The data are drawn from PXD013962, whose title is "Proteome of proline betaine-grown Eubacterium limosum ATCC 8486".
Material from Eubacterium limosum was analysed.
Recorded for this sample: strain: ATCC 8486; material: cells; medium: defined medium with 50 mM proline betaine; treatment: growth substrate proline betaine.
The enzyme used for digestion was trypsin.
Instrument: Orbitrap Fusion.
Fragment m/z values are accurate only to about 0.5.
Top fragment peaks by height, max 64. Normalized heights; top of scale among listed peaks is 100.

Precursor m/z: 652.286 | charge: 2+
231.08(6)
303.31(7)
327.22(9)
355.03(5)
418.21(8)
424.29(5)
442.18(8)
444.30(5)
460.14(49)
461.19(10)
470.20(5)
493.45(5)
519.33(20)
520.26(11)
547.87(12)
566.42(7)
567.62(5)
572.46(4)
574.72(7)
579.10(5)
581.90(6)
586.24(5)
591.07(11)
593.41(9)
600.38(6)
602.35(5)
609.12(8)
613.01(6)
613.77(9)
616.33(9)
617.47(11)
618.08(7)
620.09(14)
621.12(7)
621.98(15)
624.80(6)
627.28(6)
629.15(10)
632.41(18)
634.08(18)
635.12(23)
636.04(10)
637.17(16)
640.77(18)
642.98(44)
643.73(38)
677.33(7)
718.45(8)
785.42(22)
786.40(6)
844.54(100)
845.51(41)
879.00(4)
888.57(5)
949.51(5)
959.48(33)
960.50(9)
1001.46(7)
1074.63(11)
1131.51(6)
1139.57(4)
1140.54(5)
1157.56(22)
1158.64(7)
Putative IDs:
* DGGDDPDITN(deam)GVK: 98%
Mods: deamidation on N10; Chemical formula: C52H82N14O25; Calculated monoisotopic mass: 1302.5576 Da; Share of listed intensity explained: 55%; Cleavages seen: 9 of 12; Species: Eubacterium limosum; Observed mass: 1302.557 Da
Fragment matches: y3 = 303.31, b4-H2O = 327.22, y4 = 418.21, b5-H2O = 442.18, b5 = 460.14, b5 isotope = 461.19, y5 = 519.33, y11²⁺ = 566.42, y6 = 632.41, prec-H2O²⁺ = 642.98, b8 = 785.42, b8 isotope = 786.40, y8 = 844.54, y8 isotope = 845.51, y9 = 959.48, y9 isotope = 960.50, b10 = 1001.46, y10 = 1074.63, y11 = 1131.51, b12-H2O = 1139.57, b12-NH3 = 1140.54, b12 = 1157.56, b12 isotope = 1158.64